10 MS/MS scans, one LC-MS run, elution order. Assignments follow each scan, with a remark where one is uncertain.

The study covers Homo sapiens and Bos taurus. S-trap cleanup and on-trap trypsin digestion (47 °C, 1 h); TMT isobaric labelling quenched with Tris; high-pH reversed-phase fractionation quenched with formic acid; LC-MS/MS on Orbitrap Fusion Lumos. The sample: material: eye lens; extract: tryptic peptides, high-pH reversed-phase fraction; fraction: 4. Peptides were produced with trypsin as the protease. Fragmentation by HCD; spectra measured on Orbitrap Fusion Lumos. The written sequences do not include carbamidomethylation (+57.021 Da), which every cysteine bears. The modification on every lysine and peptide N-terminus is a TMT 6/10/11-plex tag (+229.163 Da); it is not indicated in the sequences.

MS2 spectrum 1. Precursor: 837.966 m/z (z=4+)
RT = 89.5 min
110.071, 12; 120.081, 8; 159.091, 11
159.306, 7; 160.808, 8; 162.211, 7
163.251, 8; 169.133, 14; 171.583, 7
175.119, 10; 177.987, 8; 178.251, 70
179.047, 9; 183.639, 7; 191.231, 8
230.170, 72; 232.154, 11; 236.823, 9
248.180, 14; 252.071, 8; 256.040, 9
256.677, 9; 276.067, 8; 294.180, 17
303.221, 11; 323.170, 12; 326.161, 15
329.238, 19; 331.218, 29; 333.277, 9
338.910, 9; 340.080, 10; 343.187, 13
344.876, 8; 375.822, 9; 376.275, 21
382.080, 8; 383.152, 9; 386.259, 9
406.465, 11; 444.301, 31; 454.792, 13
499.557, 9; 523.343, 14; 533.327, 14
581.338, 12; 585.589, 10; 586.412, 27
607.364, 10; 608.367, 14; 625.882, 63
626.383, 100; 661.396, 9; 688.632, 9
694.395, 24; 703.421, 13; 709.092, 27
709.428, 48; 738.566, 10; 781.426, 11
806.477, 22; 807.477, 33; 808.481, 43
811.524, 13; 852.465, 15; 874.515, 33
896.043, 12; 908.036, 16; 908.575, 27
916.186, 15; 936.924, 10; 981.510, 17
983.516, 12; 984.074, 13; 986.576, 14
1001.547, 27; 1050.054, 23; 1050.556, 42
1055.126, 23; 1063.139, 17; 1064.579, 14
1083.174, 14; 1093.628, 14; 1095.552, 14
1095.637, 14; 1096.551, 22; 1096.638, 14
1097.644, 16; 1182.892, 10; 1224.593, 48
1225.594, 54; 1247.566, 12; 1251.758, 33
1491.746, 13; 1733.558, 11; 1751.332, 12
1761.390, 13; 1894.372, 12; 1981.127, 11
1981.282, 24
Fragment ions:
- imm W, 159.091
- cleaved tag, 230.170
- int. PPV, 294.180
- a_1, 303.221
- int. PPQ, 323.170
- b_1, 331.218
- y_1, 376.275
- b_2, 444.301
- y_6++, 454.792
- int. PLVRN(deam), 581.338
- y_3, 586.412
- b_3, 607.364
- b_3 isotope, 608.367
- y_8++, 625.882
- y_8++ isotope, 626.383
- b_4, 694.395
- b_5, 781.426
- y_5, 811.524
- b_6, 852.465
- y_6, 908.575
- b_7, 981.510
- b_8, 1095.552
- b_8 isotope, 1096.551
- b_9, 1224.593
- b_9 isotope, 1225.594
Putative IDs:
- TLYSSAENEPPVPLVRN(deam)WRPPQPIK picked at isotope +1 (85%)
Order taken from the database: P10-N17, W18-R19, P21-Q22, P23-I24

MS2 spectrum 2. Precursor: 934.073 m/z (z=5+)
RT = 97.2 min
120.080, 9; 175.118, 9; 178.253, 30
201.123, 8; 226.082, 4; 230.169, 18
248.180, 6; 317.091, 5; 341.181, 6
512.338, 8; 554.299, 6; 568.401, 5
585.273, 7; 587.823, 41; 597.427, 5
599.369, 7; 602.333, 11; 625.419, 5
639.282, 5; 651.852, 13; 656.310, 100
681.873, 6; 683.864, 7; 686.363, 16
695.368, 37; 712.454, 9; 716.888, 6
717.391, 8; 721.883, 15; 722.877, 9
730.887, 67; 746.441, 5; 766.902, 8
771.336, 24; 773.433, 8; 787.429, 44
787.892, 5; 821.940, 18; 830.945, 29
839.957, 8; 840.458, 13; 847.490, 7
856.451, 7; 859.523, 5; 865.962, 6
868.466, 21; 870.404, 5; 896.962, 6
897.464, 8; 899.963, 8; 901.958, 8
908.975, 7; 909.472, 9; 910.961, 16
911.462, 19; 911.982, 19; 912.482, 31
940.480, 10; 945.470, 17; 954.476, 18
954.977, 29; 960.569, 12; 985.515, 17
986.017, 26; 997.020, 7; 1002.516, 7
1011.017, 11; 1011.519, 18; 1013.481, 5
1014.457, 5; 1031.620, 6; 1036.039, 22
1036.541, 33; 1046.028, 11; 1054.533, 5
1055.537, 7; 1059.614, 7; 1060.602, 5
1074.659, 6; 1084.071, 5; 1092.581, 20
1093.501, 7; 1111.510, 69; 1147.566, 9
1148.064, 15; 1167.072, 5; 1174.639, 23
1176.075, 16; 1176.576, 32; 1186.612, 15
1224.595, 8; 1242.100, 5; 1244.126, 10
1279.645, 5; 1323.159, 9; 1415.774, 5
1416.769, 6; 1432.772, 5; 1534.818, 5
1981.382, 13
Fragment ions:
- imm F, 120.080
- y_1, 175.118
- int. LS, 201.123
- cleaved tag, 230.169
- int. PSGV, 341.181
- int. GPK, 512.338
- int. PKI, 568.401
- y_5, 585.273
- b_8++, 587.823
- int. SGPK, 599.369
- int. GPKI, 625.419
- y_6-NH3, 639.282
- b_9++, 651.852
- y_6, 656.310
- b_10-H2O++, 686.363
- b_10++, 695.368
- b_11-H2O++, 721.883
- b_11++, 730.887
- y_7, 771.336
- b_12++, 787.429
- b_13-H2O++, 821.940
- b_13++, 830.945
- y_14++, 839.957
- y_14++ isotope, 840.458
- y_15++, 868.466
- y_8, 870.404
- b_14-H2O++, 901.958
- b_14++, 910.961
- b_14++ isotope, 911.462
- y_16++, 911.982
- y_16++ isotope, 912.482
- b_15-H2O++, 945.470
- b_15++, 954.476
- b_15++ isotope, 954.977
- y_17++, 985.515
- y_17++ isotope, 986.017
- b_16++, 1011.017
- b_16++ isotope, 1011.519
- y_10, 1014.457
- a_7, 1031.620
- y_18++, 1036.039
- y_18++ isotope, 1036.541
- b_17-NH3++, 1046.028
- b_17++, 1054.533
- b_7, 1059.614
- b_7 isotope, 1060.602
- y_19-NH3++, 1084.071
- y_19++, 1092.581
- y_11-H2O, 1093.501
- y_11, 1111.510
- b_19++, 1147.566
- b_19++ isotope, 1148.064
- b_20-H2O++, 1167.072
- b_8, 1174.639
- b_20++, 1176.075
- b_20++ isotope, 1176.576
- y_21++, 1186.612
- y_12, 1224.595
- y_22++, 1244.126
- y_23++, 1279.645
- y_24++, 1323.159
Putative IDs:
- YRLPSNVDQSALSCSLSADGMLTFSGPKIPSGVDAGHSER picked at isotope +1 (90%)
Order taken from the database: Y1-V7, P27-K28, S31-G32, G36-E39

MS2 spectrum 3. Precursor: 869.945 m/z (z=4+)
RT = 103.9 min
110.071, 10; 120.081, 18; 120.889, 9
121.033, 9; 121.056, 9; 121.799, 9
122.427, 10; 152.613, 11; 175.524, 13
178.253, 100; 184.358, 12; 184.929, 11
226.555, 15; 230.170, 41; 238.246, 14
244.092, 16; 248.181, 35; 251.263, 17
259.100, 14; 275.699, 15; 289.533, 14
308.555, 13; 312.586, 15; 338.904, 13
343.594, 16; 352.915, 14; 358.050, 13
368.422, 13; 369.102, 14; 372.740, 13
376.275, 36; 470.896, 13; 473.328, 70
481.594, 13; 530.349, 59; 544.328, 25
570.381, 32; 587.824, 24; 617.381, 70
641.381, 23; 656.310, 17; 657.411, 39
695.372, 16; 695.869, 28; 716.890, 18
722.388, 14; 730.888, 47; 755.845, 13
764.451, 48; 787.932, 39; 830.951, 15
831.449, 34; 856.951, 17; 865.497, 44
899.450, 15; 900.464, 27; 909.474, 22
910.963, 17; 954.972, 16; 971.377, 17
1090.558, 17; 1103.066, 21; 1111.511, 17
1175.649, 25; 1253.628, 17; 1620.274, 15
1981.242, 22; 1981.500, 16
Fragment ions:
- imm F, 120.081
- cleaved tag, 230.170
- int. ADG, 244.092
- y_1, 376.275
- y_2, 473.328
- y_3, 530.349
- b_8++, 587.824
- y_4, 617.381
- b_10++, 695.372
- b_10++ isotope, 695.869
- b_11++, 730.888
- y_5, 764.451
- b_13++, 830.951
- b_13++ isotope, 831.449
- y_6, 865.497
- b_14++, 910.963
Putative IDs:
- YRLPSNVDQSALSCSLSADGM(ox)LTFSGPK picked at isotope +1 (40%)

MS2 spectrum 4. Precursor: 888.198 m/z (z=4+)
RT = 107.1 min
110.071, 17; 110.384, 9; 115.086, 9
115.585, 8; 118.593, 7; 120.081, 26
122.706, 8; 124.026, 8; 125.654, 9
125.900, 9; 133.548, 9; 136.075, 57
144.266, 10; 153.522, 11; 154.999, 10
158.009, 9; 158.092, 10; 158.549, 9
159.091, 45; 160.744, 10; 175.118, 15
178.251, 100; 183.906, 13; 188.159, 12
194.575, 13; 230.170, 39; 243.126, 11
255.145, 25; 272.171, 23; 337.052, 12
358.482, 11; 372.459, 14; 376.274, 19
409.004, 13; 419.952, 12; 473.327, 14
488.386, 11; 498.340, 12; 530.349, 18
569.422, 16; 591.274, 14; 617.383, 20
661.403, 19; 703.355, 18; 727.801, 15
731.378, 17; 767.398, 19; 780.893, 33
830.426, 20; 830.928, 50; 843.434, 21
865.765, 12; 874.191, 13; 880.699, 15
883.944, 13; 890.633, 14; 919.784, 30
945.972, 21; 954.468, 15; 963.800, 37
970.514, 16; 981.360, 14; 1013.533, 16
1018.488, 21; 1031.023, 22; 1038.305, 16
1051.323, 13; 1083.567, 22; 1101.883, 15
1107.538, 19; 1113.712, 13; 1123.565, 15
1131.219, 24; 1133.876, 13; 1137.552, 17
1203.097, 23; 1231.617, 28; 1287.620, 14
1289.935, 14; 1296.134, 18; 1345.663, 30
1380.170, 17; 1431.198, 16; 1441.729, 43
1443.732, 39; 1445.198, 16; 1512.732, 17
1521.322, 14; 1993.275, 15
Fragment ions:
- imm F, 120.081
- imm Y, 136.075
- y_1-NH3, 158.092
- imm W, 159.091
- y_1, 175.118
- cleaved tag, 230.170
- y_2-NH3, 255.145
- y_2, 272.171
- y_4, 498.340
- b_3, 591.274
- y_5, 661.403
- b_16+++, 703.355
- b_12++, 780.893
- b_13++, 830.426
- b_13++ isotope, 830.928
- b_5-NH3, 843.434
- b_22+++, 919.784
- y_9, 1083.567
- y_18++, 1123.565
- y_12, 1441.729
Putative IDs:
- CNSIRVEGGTWAVYERPNFAGYMYILPR picked at isotope +1 (55%)
- CNSIRVEGGTWAVYERPN(deam)FAGYMYILPR (20%)
A deamidated peptide is hard to tell from a heavier isotope of the unmodified one.

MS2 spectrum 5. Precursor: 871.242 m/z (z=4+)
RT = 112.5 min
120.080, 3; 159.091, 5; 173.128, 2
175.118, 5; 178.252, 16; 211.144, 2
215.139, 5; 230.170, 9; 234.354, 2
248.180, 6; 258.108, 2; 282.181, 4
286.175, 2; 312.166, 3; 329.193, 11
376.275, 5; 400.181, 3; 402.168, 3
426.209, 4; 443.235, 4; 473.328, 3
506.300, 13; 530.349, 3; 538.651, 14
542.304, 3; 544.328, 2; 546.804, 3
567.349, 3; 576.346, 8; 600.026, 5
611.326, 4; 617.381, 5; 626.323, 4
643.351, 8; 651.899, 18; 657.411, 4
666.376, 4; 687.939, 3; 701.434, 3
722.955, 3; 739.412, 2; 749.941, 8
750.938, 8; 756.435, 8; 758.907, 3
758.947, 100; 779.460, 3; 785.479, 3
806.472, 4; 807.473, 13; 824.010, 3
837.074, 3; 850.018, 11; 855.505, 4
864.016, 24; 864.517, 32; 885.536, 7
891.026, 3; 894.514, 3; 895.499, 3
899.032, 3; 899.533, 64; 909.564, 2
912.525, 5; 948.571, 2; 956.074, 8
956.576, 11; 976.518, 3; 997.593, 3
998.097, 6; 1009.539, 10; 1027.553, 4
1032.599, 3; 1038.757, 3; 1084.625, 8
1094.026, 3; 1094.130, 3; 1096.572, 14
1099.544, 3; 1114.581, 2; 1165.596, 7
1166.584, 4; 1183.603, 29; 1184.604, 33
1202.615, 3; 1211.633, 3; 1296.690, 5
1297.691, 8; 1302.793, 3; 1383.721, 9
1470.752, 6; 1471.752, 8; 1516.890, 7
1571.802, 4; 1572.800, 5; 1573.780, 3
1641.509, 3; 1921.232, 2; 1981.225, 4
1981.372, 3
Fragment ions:
- y_1, 175.118
- int. IP, 211.144
- int. IT, 215.139
- cleaved tag, 230.170
- int. IPA, 282.181
- int. AIT, 286.175
- y_3-NH3, 312.166
- y_3, 329.193
- y_4-NH3, 426.209
- y_4, 443.235
- b_9+++, 506.300
- b_10+++, 538.651
- y_5, 542.304
- b_11+++, 576.346
- b_12+++, 600.026
- y_6-NH3, 626.323
- y_6, 643.351
- b_7++, 651.899
- b_8++, 701.434
- y_7-NH3, 739.412
- b_9-H2O++, 749.941
- y_7, 756.435
- b_9++, 758.947
- b_10++, 807.473
- y_8, 855.505
- b_11++, 864.016
- b_11++ isotope, 864.517
- b_12-NH3++, 891.026
- y_9-H2O, 894.514
- y_9-NH3, 895.499
- b_12++, 899.533
- y_9, 912.525
- b_13++, 956.074
- b_13++ isotope, 956.576
- b_14-H2O++, 997.593
- b_14-H2O++ isotope, 998.097
- y_10-H2O, 1009.539
- y_10, 1027.553
- b_16-H2O++, 1084.625
- y_11, 1096.572
- y_12-H2O, 1165.596
- y_12-NH3, 1166.584
- y_12, 1183.603
- y_12 isotope, 1184.604
- y_13, 1296.690
- b_7, 1302.793
- y_14, 1383.721
- y_15, 1470.752
- y_15 isotope, 1471.752
- b_9, 1516.890
- y_16, 1571.802
- y_16 isotope, 1572.800
- y_16 2nd isotope, 1573.780
Putative IDs:
- KYRIPADVDPLAITSSLSS(-h2o)DGVLTVNGPR (35%)
- KYRIPADVDPLAITSSLSSD(-h2o)GVLTVNGPR (30%)
- KYRIPADVDPLAITSSLS(-h2o)SDGVLTVNGPR (25%)
The doubt is over which residue is modified.

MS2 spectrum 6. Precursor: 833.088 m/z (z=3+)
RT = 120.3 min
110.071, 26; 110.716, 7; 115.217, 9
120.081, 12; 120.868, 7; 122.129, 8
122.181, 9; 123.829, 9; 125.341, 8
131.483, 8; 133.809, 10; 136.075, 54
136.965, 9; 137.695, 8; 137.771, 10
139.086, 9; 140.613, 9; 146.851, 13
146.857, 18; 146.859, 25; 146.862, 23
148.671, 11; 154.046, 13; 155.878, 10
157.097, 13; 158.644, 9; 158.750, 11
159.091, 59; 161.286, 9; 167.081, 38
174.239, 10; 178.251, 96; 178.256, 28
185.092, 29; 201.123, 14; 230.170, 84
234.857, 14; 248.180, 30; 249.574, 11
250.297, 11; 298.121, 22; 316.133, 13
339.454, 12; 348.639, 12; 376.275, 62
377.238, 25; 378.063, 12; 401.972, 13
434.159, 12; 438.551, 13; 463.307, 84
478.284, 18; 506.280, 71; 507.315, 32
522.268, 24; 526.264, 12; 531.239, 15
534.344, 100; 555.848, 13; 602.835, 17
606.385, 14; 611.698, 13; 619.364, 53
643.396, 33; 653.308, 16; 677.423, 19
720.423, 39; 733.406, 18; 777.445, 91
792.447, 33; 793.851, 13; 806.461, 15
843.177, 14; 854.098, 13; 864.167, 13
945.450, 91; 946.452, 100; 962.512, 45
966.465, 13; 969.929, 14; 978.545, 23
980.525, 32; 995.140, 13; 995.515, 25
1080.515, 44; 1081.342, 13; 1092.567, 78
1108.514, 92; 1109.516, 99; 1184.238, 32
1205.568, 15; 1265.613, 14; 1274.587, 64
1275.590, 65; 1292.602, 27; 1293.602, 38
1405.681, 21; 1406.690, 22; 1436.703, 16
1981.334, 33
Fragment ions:
- imm F, 120.081
- imm Y, 136.075
- int. PS-CO, 157.097
- imm W, 159.091
- int. PS-H2O, 167.081
- int. PS, 185.092
- int. SL, 201.123
- cleaved tag, 230.170
- int. PSM-H2O, 298.121
- int. PSM, 316.133
- y_1, 376.275
- b_1, 377.238
- y_2, 463.307
- a_2, 478.284
- b_2, 506.280
- y_3, 534.344
- b_3, 619.364
- y_4, 720.423
- b_4, 733.406
- y_5, 777.445
- b_6, 945.450
- b_6 isotope, 946.452
- y_7, 995.515
- a_7, 1080.515
- y_8, 1092.567
- b_7, 1108.514
- b_7 isotope, 1109.516
- b_8, 1205.568
- b_9-H2O, 1274.587
- b_9-H2O isotope, 1275.590
- b_9, 1292.602
- b_9 isotope, 1293.602
- b_10, 1405.681
- b_10 isotope, 1406.690
Putative IDs:
- FELND(-h2o)DYPSLPSMGWASK (45%)
- FELNDD(-h2o)YPSLPSMGWASK (45%)
The doubt is over which residue is modified.

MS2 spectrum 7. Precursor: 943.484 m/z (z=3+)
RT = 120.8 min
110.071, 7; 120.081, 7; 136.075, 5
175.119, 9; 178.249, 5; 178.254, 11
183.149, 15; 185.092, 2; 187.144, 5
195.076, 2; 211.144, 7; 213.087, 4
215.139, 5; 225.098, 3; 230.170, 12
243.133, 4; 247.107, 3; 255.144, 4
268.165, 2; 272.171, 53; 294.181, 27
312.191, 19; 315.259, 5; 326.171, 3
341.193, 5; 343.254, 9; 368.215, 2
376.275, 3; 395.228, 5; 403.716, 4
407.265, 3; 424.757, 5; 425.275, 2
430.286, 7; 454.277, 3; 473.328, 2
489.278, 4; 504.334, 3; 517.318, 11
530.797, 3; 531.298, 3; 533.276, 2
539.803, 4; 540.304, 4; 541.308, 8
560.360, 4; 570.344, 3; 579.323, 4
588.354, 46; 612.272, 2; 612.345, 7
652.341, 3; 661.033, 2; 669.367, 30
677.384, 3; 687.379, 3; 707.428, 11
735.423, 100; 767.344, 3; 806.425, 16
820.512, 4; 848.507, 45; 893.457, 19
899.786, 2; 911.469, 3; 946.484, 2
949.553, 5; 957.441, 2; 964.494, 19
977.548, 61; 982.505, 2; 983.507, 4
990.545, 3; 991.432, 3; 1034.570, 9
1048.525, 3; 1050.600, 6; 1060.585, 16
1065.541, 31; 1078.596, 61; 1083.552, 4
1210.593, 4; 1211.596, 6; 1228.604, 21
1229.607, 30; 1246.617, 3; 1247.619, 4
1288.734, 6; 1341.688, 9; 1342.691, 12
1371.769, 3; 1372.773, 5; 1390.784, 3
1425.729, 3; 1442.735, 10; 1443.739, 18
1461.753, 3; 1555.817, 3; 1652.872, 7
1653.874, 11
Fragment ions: no assignments
Putative IDs: unidentified

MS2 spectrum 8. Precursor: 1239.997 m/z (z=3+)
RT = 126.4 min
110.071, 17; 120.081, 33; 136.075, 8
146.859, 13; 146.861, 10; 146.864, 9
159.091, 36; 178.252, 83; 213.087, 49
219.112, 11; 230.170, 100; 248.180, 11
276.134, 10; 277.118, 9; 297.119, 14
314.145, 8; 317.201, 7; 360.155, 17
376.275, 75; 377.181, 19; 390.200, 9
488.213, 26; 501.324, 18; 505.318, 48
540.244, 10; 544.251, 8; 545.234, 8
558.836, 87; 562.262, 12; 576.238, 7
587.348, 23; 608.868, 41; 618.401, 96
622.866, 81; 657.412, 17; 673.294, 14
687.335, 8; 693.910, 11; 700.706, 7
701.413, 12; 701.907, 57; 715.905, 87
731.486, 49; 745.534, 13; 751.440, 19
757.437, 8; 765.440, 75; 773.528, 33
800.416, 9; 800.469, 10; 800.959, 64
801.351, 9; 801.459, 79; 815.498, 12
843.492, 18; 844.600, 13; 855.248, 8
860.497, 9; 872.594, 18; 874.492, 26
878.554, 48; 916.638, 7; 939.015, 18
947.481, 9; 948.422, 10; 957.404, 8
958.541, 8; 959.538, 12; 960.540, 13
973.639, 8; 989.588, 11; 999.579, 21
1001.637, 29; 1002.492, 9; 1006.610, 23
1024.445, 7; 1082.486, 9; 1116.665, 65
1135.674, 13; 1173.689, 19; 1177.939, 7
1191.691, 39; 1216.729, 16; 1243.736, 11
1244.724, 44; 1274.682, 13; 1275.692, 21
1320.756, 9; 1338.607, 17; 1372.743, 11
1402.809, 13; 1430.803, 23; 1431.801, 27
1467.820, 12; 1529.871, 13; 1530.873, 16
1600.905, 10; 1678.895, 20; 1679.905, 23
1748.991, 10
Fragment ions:
- imm F, 120.081
- imm Y, 136.075
- imm W, 159.091
- int. PD, 213.087
- int. AF, 219.112
- cleaved tag, 230.170
- int. FQ, 276.134
- int. FE, 277.118
- int. QGQ, 314.145
- b_1, 317.201
- int. PDF, 360.155
- y_1, 376.275
- int. PDFQ, 488.213
- b_5++, 501.324
- y_2, 505.318
- int. PDFQG, 545.234
- b_6++, 558.836
- b_7++, 587.348
- y_3, 618.401
- b_8++, 622.866
- int. PDFQGQ, 673.294
- int. KVEN(deam), 701.413
- b_9++, 715.905
- y_4, 731.486
- a_3, 745.534
- b_10++, 765.440
- b_3, 773.528
- b_11++, 800.959
- b_11++ isotope, 801.459
- a_4, 844.600
- b_4, 872.594
- b_12++, 874.492
- y_5, 878.554
- b_13++, 939.015
- a_5, 973.639
- y_6-NH3, 989.588
- b_5, 1001.637
- y_6, 1006.610
- b_6, 1116.665
- b_7, 1173.689
- y_8, 1191.691
- a_8, 1216.729
- b_8, 1244.724
- a_9, 1402.809
- b_9, 1430.803
- b_9 isotope, 1431.801
- b_10, 1529.871
- b_10 isotope, 1530.873
- b_11, 1600.905
- y_12, 1678.895
- y_12 isotope, 1679.905
Putative IDs:
- SVKVEN(deam)GAWVAFEYPDFQGQQFILEK (99%)
Order taken from the database: V2-K3, P15-Q18, G19-Q20

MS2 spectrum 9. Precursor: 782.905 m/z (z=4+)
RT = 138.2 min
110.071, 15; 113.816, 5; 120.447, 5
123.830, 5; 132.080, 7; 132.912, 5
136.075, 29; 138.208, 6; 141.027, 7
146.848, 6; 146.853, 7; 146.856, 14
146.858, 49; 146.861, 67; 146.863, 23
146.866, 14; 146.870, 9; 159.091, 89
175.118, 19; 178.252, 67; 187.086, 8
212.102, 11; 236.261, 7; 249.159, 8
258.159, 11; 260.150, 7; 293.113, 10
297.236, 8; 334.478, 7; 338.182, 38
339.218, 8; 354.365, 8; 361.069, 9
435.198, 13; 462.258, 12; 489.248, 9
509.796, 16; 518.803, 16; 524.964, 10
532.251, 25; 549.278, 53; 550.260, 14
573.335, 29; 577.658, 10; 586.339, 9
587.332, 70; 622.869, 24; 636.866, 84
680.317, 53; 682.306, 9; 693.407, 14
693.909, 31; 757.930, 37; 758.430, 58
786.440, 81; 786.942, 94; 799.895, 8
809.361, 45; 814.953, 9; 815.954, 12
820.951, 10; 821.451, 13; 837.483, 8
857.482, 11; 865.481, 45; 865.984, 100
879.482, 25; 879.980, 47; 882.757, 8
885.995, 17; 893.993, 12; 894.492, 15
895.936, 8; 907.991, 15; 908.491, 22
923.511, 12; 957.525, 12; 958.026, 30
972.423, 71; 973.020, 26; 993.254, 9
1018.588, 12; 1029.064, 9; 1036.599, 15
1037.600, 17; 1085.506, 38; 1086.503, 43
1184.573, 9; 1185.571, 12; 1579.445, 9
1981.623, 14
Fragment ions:
- imm H, 110.071
- imm Y, 136.075
- imm W, 159.091
- y_1, 175.118
- int. PN, 212.102
- int. YE, 293.113
- y_2, 338.182
- y_3-NH3, 435.198
- b_6++, 462.258
- b_7-H2O++, 509.796
- b_7++, 518.803
- y_4-NH3, 532.251
- y_4, 549.278
- b_3, 586.339
- b_8++, 587.332
- b_9++, 636.866
- y_5, 680.317
- b_10++, 693.407
- b_10++ isotope, 693.909
- b_11++, 757.930
- b_11++ isotope, 758.430
- b_12++, 786.440
- b_12++ isotope, 786.942
- y_6, 809.361
- b_13++, 879.482
- b_13++ isotope, 879.980
- b_6, 923.511
- y_7, 972.423
- b_7-H2O, 1018.588
- b_7, 1036.599
- b_7 isotope, 1037.600
- y_8, 1085.506
- y_8 isotope, 1086.503
- y_9, 1184.573
- y_9 isotope, 1185.571
Putative IDs:
- LNELHSLHVLEGWWVLYEMPNYR picked at isotope +1 (80%)

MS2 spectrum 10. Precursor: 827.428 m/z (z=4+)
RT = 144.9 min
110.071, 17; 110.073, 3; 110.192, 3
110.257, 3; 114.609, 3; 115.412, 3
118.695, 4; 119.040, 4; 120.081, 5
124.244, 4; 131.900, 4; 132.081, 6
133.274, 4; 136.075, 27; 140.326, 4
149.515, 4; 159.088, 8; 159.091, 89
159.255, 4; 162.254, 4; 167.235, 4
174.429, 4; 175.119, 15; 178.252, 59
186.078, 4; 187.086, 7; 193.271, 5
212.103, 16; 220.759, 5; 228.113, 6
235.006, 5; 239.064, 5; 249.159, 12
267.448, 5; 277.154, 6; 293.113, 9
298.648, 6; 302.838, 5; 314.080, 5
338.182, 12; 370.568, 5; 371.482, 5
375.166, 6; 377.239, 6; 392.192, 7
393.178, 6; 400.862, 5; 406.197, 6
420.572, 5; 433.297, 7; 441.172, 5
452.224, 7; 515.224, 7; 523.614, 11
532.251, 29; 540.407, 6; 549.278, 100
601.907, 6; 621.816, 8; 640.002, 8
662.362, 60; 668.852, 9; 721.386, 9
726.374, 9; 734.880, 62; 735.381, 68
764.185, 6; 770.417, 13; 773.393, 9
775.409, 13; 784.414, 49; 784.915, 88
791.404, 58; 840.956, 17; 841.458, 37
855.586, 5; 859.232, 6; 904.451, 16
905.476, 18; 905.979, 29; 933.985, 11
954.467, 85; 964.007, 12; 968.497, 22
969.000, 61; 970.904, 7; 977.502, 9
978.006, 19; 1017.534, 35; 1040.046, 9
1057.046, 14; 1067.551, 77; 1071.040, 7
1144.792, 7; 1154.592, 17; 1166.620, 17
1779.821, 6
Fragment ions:
- imm H, 110.071
- imm F, 120.081
- imm Y, 136.075
- imm W, 159.091
- y_1, 175.119
- int. PN, 212.103
- int. LY-CO, 249.159
- int. LY, 277.154
- int. YE, 293.113
- y_2, 338.182
- int. PNY, 375.166
- b_1, 377.239
- int. LYE, 406.197
- y_3, 452.224
- y_4-NH3, 532.251
- y_4, 549.278
- y_5, 662.362
- b_9-H2O++, 668.852
- b_10-NH3++, 726.374
- b_10++, 734.880
- b_10++ isotope, 735.381
- y_6-H2O, 773.393
- b_4, 775.409
- b_11++, 784.414
- b_11++ isotope, 784.915
- y_6, 791.404
- b_12++, 840.956
- b_12++ isotope, 841.458
- b_5, 904.451
- b_13++, 905.476
- b_13++ isotope, 905.979
- b_14++, 933.985
- y_7, 954.467
- b_15-H2O++, 968.497
- b_15-H2O++ isotope, 969.000
- b_15++, 977.502
- b_15++ isotope, 978.006
- b_6, 1017.534
- y_8, 1067.551
- b_7, 1154.592
- y_9, 1166.620
Putative IDs:
- FHFNEIHSLNVLEGSWVLYELPNYR picked at isotope +1 (85%)
Order taken from the database: H2-N4, S8-N10